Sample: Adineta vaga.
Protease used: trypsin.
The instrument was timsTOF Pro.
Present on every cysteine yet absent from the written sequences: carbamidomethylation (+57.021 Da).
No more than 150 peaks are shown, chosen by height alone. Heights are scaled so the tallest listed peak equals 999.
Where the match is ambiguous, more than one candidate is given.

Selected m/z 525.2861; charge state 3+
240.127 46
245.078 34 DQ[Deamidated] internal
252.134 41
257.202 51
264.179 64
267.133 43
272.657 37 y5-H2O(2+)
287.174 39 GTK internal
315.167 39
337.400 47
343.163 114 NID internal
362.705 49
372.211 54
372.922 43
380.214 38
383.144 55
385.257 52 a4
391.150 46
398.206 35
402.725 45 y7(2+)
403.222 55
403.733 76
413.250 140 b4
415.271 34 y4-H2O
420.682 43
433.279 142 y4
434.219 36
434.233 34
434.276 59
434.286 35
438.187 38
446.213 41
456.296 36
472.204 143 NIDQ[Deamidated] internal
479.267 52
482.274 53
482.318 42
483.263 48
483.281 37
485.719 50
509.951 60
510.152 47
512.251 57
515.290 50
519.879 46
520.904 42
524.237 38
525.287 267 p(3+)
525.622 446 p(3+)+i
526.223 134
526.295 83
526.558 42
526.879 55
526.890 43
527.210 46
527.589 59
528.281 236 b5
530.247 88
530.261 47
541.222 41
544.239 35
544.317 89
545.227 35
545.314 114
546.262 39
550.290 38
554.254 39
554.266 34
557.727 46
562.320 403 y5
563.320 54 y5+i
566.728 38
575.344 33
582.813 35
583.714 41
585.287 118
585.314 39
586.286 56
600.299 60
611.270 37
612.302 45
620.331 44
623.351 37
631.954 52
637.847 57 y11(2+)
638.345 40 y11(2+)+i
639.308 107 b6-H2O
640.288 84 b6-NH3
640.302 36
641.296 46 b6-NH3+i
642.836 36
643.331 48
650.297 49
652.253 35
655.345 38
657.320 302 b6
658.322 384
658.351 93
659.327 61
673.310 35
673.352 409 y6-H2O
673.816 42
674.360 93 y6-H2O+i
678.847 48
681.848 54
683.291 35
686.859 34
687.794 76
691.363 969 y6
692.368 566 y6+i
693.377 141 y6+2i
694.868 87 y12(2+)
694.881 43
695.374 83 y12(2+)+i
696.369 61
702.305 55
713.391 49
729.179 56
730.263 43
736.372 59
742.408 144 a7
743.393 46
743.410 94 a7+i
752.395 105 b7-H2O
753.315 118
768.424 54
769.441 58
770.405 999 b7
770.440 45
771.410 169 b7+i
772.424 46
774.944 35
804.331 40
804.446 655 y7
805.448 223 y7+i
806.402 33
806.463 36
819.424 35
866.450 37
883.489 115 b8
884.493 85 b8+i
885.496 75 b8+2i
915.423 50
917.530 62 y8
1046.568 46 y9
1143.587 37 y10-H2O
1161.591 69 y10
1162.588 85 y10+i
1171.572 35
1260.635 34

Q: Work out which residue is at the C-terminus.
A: Lysine, K.

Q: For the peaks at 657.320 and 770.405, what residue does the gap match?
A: A residue mass of 113.084, that of leucine or isoleucine (L/I), matches the observed gap of 113.085.

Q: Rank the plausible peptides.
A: GKNIDQ[Deamidated]IIEEGTKK 0.99

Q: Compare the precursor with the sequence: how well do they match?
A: Computed m/z 525.2859, giving +0.4 ppm error.